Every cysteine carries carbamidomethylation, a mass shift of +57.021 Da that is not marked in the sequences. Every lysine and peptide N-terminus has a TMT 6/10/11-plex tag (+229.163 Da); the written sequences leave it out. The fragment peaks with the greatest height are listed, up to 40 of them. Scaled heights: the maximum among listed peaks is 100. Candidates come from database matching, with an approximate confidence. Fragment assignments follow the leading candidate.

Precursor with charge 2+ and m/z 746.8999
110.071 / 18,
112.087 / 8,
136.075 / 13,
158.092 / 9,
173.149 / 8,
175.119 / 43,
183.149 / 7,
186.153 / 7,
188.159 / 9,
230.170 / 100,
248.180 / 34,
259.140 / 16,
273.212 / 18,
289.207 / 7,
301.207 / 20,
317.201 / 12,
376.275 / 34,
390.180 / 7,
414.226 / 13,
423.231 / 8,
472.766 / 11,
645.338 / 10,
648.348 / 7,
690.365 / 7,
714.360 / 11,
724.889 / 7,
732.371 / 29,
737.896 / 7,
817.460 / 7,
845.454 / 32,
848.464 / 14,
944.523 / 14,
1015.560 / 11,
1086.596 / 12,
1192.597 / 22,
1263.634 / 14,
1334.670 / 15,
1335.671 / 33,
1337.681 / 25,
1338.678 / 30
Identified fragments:
- immonium R-NH3, 112.087
- y1-NH3, 158.092
- y1, 175.119
- tag ion, 230.170
- y2-NH3, 259.140
- a1, 273.212
- b1, 301.207
- y3-NH3, 390.180
- b5, 645.338
- y6, 648.348
- b6-H2O, 714.360
- b6, 732.371
- p-H2O++, 737.896
- a7, 817.460
- b7, 845.454
- y8, 848.464
- b8, 944.523
- b9, 1015.560
- b10, 1086.596
- y12, 1192.597
Top candidate: AGGTESIVAAMTR [0.99]
PTMs: only the fixed ones; Molecular formula: C59[13C]4H110N17[15N]O21S; Monoisotopic mass: 1491.7918 Da; Mass error: -4.4 ppm; Intensity explained: 56%; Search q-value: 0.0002; Protein match: Armadillo repeat-containing protein 6 (Armc6, Q8BNU0); Protein positions: 334-346; Organism: Mus musculus; Neutral mass: 1491.785 Da; Stretches of unproven order: G2-E5, M11-T12

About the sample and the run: Sample from Mus musculus. Primary mouse lung fibroblasts were adapted for two weeks to different temperatures and medium osmolarities to study proteome and phosphoproteome adaptation to changes in water potential. Ten samples (five conditions in duplicate) were TMT-labelled, pooled and fractionated. Conditions of this sample: material: primary lung fibroblasts; tmt channels: control, hypoosmotic, hyperosmotic, low temperature, high temperature (duplicates) mixed in one run. Protein digestion was performed with trypsin. Fragment spectra were generated by HCD and measured on Q Exactive.